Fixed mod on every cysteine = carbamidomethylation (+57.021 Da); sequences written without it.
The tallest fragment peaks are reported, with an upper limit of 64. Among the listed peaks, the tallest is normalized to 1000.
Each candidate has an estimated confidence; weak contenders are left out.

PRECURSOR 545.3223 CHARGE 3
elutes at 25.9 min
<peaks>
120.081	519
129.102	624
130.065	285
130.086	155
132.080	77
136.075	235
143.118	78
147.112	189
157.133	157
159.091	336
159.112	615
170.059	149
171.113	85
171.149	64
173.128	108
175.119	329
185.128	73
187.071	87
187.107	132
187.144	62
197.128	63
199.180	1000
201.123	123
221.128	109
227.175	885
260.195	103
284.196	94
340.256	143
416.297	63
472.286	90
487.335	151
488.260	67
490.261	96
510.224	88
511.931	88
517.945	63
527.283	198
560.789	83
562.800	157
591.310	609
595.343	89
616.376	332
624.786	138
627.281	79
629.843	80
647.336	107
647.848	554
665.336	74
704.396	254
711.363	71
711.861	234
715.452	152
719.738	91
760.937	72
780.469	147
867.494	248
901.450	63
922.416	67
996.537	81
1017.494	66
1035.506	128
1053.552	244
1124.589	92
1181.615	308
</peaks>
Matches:
- ILLLGAGESGKSTFLK | 99%
Modifications: none | Elemental formula: C75H128N18O22 | Calculated mass: 1632.9451 Da | Backbone bonds with an ion: 12 of 15 | Measured neutral mass: 1632.945 Da | Order not shown by the fragments: G10-K11, S12-F14
Fragment ions:
immonium F 120.081
y1-H2O 129.102
y1-NH3 130.086
internal-LG-CO 143.118
y1 147.112
internal-LG 171.113
internal-GE 187.071
a2 199.180
b2 227.175
y2 260.195
internal-LLG 284.196
b3 340.256
y9-NH3++ 490.261
y10++ 527.283
y11++ 562.800
y12++ 591.310
y5 595.343
y13++ 647.848
y14++ 704.396
y15++ 760.937
y7 780.469
y8 867.494
y9 996.537
y10 1053.552
y11 1124.589
y12 1181.615

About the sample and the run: Organism: Homo sapiens. The study asks which proteins human primary monocyte-derived macrophages secrete in extracellular vesicles during influenza A virus infection. Vesicles were isolated from macrophage culture supernatants and analysed by LC-MS/MS. Sample conditions: material: extracellular vesicles from monocyte-derived macrophages. The proteins had been digested by trypsin. Fragmentation method: HCD.